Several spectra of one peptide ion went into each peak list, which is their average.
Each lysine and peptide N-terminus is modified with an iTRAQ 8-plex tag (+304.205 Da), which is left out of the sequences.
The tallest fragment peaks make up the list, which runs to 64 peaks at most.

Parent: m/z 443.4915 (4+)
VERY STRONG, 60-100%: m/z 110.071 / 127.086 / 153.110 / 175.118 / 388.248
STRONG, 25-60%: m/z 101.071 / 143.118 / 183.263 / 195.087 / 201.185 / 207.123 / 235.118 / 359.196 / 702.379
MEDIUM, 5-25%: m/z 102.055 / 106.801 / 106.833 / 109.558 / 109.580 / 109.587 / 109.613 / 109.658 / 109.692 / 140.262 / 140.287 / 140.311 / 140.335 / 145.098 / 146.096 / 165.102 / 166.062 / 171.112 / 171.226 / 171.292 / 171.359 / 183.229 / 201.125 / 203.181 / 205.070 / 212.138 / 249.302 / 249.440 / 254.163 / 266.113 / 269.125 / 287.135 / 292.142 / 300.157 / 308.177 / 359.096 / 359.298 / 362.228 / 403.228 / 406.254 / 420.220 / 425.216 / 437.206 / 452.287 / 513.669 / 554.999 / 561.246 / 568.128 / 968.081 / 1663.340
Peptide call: TFQGPPHGIQ[Deamidated]VER
Posterior probability: 90%
Lower-ranked matches: n/a
Modified residues: deamidation on Q10
Formula: C72[13C]7H123N22[15N]O23
From protein: Ribulose bisphosphate carboxylase large chain (rbcL, O03042)
Order not shown by the fragments: F2-P6, G8-Q10, V11-E12
Annotation:
- imm. Q, 101.07
- imm. E, 102.06
- imm. H, 110.07
- y(1), 175.12
- y(2)-NH3, 287.14
- y(3), 403.23
- b(1), 406.25
- y(7)²⁺, 420.22
- y(6), 702.38

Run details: The sample comes from Arabidopsis thaliana. The spectra were recorded with HCD fragmentation.